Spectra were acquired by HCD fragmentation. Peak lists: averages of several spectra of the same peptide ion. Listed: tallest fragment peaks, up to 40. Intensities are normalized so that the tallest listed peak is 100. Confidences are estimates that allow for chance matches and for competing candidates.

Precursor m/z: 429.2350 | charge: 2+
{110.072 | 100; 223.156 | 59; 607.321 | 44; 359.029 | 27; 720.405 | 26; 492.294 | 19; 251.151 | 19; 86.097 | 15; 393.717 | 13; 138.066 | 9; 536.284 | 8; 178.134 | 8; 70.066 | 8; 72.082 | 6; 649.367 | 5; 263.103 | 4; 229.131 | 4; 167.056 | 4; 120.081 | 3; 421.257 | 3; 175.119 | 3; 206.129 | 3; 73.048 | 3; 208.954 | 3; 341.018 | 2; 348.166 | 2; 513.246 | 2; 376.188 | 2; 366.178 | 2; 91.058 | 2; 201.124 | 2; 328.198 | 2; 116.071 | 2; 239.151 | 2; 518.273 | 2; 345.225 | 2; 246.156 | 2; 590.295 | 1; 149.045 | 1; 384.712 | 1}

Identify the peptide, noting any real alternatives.
1. HIDFVRA (confidence 99%)

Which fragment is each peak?
110.072 -> immonium H, 223.156 -> a2, 607.321 -> y5, 720.405 -> y6, 492.294 -> y4, 251.151 -> b2, 86.097 -> immonium L/I, 72.082 -> immonium V, 263.103 -> internal DF, 229.131 -> y2-17, 120.081 -> immonium F, 348.166 -> b3-18, 513.246 -> b4, 376.188 -> internal IDF, 366.178 -> b3, 328.198 -> y3-17, 518.273 -> internal DFVR, 345.225 -> y3, 246.156 -> y2, 590.295 -> y5-17, 384.712 -> b6^2+

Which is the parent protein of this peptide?
Large ribosomal subunit protein bL25 (rplY, P68919), residues 88 to 94.

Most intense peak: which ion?
What appears at m/z 110.072 is immonium H, namely the immonium ion of histidine.